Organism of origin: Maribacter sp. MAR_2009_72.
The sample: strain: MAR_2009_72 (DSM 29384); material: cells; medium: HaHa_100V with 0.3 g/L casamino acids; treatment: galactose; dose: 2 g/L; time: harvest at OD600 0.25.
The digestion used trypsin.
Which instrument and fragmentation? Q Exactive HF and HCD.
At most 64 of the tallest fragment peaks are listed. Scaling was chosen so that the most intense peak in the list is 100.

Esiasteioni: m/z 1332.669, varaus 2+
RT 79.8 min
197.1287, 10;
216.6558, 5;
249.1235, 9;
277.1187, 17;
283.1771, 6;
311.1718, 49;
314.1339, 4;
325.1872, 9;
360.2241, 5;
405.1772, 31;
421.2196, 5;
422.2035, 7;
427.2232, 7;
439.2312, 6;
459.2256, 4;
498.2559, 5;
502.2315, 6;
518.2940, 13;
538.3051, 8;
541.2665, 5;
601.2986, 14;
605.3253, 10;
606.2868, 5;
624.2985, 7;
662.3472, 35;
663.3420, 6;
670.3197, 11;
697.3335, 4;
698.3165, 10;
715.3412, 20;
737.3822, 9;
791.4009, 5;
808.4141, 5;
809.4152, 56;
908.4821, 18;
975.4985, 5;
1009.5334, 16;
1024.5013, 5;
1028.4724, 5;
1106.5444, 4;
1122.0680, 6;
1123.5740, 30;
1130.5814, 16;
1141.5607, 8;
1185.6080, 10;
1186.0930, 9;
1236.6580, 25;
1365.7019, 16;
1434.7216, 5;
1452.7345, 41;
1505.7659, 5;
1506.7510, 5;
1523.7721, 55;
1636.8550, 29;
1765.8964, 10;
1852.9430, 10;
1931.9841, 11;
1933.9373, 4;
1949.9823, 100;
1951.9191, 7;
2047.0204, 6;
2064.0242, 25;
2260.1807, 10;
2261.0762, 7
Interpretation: FEQPVNPSEIASELNTVFGSGTNVK
How sure: 90%
Molecular formula: C117H182N30O41
Calculated mass: 2663.3079 Da
Cleavages seen: 20 of 24
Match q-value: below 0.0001
Order not fixed by the main ion series: F1-E2, G21-T22, N23-K25
Marked peaks:
- PV internal, 197.1287
- a2, 249.1235
- b2, 277.1187
- PVN internal, 311.1718
- PSE internal, 314.1339
- QPV internal, 325.1872
- y3, 360.2241
- b3, 405.1772
- QPVN internal, 439.2312
- PSEIA internal, 498.2559
- b4, 502.2315
- y5, 518.2940
- b5, 601.2986
- y6, 605.3253
- PVNPSE internal, 624.2985
- y7, 662.3472
- b6-H2O, 697.3335
- b6-NH3, 698.3165
- b6, 715.3412
- y8-H2O, 791.4009
- y8, 809.4152
- y9, 908.4821
- y19 2+, 975.4985
- y10, 1009.5334
- b9, 1028.4724
- y11-NH3, 1106.5444
- y22-NH3 2+, 1122.0680
- y11, 1123.5740
- y22 2+, 1130.5814
- b10, 1141.5607
- y23-H2O 2+, 1185.6080
- y23-NH3 2+, 1186.0930
- y12, 1236.6580
- y13, 1365.7019
- y14-H2O, 1434.7216
- y14, 1452.7345
- y15-H2O, 1505.7659
- y15-NH3, 1506.7510
- y15, 1523.7721
- y16, 1636.8550
- y17, 1765.8964
- y18, 1852.9430
- y19-H2O, 1931.9841
- y19, 1949.9823
- y20, 2064.0242